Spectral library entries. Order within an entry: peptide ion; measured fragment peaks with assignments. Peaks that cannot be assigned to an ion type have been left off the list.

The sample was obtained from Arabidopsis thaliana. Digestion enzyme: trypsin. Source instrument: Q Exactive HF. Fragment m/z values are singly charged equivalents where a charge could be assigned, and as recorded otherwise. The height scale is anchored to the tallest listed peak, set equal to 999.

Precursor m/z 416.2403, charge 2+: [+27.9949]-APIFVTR
70.066[616] <P immonium>
72.081[55] <V immonium>
86.097[156] <L/I immonium>
120.081[58] <F immonium>
169.098[60] <a2>
175.119[123] <y1>
183.149[200] <int PI-28>
197.092[999] <b2>
211.144[69] <int PI>
219.150[23] <int FV-28>
247.144[11] <int FV>
259.140[51] <y2-17>
276.167[105] <y2>
282.181[215] <a3>
310.176[168] <b3>
358.208[14] <y3-17>
375.235[313] <y3>
457.246[27] <b4>
522.304[902] <y4>
635.388[213] <y5>
732.440[239] <y6>
Confidence: fairly confident, 90%

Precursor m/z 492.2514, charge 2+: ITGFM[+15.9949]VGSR
72.081[142] <V immonium>
74.061[57] <T immonium>
86.097[999] <L/I immonium>
120.081[161] <F immonium>
159.077[33] <int TG>
175.119[76] <y1>
187.144[336] <a2>
197.129[43] <b2-18>
205.098[21] <int GF>
215.139[211] <b2>
254.150[48] <b3-18>
283.143[15] <y5^2>
306.143[16] <int TGF>
319.172[128] <y3>
385.185[74] <y7^2>
418.243[101] <y4>
426.702[23] <y8-18^2>
483.248[162] <precursor-18^2>
501.274[25] <y5-64>
565.276[117] <y5>
705.368[245] <y7-64>
712.344[135] <y6>
769.366[407] <y7>
806.416[101] <y8-64>
870.411[385] <y8>
Confidence: confident, 99%